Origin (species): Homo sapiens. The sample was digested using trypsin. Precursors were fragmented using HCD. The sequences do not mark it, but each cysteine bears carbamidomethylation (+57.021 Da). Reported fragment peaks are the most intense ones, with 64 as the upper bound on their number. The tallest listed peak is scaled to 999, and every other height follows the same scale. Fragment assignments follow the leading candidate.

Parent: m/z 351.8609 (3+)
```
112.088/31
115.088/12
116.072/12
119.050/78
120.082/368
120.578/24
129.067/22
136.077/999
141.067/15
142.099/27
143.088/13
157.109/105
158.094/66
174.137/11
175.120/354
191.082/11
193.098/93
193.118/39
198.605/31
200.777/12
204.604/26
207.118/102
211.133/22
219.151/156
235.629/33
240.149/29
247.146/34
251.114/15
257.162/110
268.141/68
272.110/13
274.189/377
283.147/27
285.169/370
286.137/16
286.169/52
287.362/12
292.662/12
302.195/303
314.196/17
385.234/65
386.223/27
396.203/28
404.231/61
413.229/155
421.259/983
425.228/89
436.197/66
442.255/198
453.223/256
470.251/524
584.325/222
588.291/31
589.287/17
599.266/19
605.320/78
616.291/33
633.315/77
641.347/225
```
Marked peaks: 112.09: imm(R-NH3) | 120.08: imm(F) | 136.08: imm(Y) | 143.09: b2²⁺ | 157.11: y1-H2O | 158.09: y1-NH3 | 175.12: y1 | 198.61: b3-NH3²⁺ | 207.12: b3²⁺ | 211.13: y3²⁺ | 219.15: internal FV-CO | 235.63: b4²⁺ | 247.15: internal FV | 257.16: y2-NH3 | 268.14: b2-NH3 | 274.19: y2 | 285.17: b2 | 292.66: y4²⁺ | 385.23: a3 | 396.20: b3-NH3 | 404.23: y3-NH3 | 413.23: b3 | 421.26: y3 | 442.26: a4 | 453.22: b4-NH3 | 470.25: b4 | 584.33: y4 | 605.32: a5 | 616.29: b5-NH3 | 633.32: b5 | 641.35: y5
Proposed peptide: RQQGYFVR
P(correct): 0.99
Monoisotopic mass: 1052.5516 Da | Precursor error: +8.8 ppm | Protein's organism: Homo sapiens | Stretches of unproven order: R1-Q2